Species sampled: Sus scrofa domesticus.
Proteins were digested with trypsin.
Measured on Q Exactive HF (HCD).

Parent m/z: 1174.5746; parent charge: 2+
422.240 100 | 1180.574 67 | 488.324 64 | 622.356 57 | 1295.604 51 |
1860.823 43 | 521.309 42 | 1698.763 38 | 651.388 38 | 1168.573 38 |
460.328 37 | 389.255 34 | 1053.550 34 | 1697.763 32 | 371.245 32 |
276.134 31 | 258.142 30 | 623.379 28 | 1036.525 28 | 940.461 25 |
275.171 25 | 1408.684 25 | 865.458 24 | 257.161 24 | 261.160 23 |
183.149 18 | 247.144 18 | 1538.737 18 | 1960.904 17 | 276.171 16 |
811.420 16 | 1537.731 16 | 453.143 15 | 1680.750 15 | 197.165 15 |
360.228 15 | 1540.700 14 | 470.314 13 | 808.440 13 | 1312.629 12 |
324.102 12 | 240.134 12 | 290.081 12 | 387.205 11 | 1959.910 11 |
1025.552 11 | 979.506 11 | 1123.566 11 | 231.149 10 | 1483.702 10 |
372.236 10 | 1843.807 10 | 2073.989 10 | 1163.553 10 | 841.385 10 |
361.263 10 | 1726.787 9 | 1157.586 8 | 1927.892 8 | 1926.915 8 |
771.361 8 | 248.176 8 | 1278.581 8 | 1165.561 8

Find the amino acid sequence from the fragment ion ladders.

A precursor at m/z 1174.5746 with charge 2+ means a neutral mass of 2347.135 Da.

For the y series, read from the C-terminus and start from water plus a proton (19.018):
y2 275.171: +256.153 = a gap that fits K + Q (order open)
y3 422.240: +147.069 = F
y4 521.309: +99.069 = V
y5 622.356: +101.047 = T
y6 808.440: +186.084 = W
y7 865.458: +57.018 = G
y8 979.506: +114.048 = N
y9 1036.525: +57.019 = G
y10 1123.566: +87.041 = S
y11 1180.574: +57.008 = G
y12 1295.604: +115.030 = D
y13 1408.684: +113.080 = L/I
y14 1537.731: +129.047 = E
y15 1697.763: +160.032 = C(+57.02)
y16 1860.823: +163.060 = Y
y17 1959.910: +99.087 = V
Last y ion to MH+: 388.23 = an unresolved gap

b ions, from the N-terminus, starting at a proton (1.007):
b2 276.171: +275.164 = a gap that fits F + K (order open)
b3 389.255: +113.084 = L/I
b4 488.324: +99.069 = V
b5 651.388: +163.064 = Y
b6 811.420: +160.032 = C(+57.02)
b7 940.461: +129.041 = E
b8 1053.550: +113.089 = L/I
b9 1168.573: +115.023 = D
b11 1312.629: +144.056 = a gap that fits G + S (order open)
b13 1483.702: +171.073 = a gap that fits G + N (order open)
b15 1726.787: +243.085 = a gap that fits D + Q, or E + N, or G + W (order open)
b17 1926.915: +200.128 = a gap that fits L/I + S, or T + V (order open)
b18 2073.989: +147.074 = F
Mass difference, last b ion to MH+ minus H2O: 256.14 = a gap that fits K + Q (order open)

Partial sequence: {275.164}LVYC[Carbamidomethyl]ELDGSGNGWTVF{256.153}. L is written for L/I.

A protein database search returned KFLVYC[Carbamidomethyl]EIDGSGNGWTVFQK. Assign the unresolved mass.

275.164 Da is KF, whose residues add up to 275.163.
256.153 Da is QK, whose residues add up to 256.154.
The peptide's calculated mass is 2347.131 Da.

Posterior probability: 99%
Annotated peaks: {"422.240": "y3", "1180.574": "y11", "488.324": "b4", "622.356": "y5", "1295.604": "y12", "1860.823": "y16", "521.309": "y4", "1698.763": "y15 isotope", "651.388": "b5", "1168.573": "b9", "460.328": "a4", "389.255": "b3", "1053.550": "b8", "1697.763": "y15", "371.245": "b3-H2O", "276.134": "internal FQ", "258.142": "y2-NH3", "1036.525": "y9", "940.461": "b7", "275.171": "y2", "1408.684": "y13", "865.458": "y7", "257.161": "y2-H2O", "261.160": "internal FL", "247.144": "internal VF", "1538.737": "y14 isotope", "1960.904": "y17 isotope", "276.171": "b2", "811.420": "b6", "1537.731": "y14", "453.143": "internal YC[Carbamidomethyl]E", "1680.750": "y15-NH3", "360.228": "internal FLV", "1540.700": "b14", "470.314": "b4-H2O", "808.440": "y6", "1312.629": "b11", "324.102": "internal YC[Carbamidomethyl]", "290.081": "internal C[Carbamidomethyl]E", "387.205": "internal WTV", "1959.910": "y17", "1025.552": "a8", "979.506": "y8", "1123.566": "y10", "1483.702": "b13", "1843.807": "y16-NH3", "2073.989": "b18", "1163.553": "y11-NH3", "361.263": "a3", "1726.787": "b15", "1926.915": "b17", "248.176": "a2", "1278.581": "y12-NH3", "1165.561": "p-H2O²⁺"}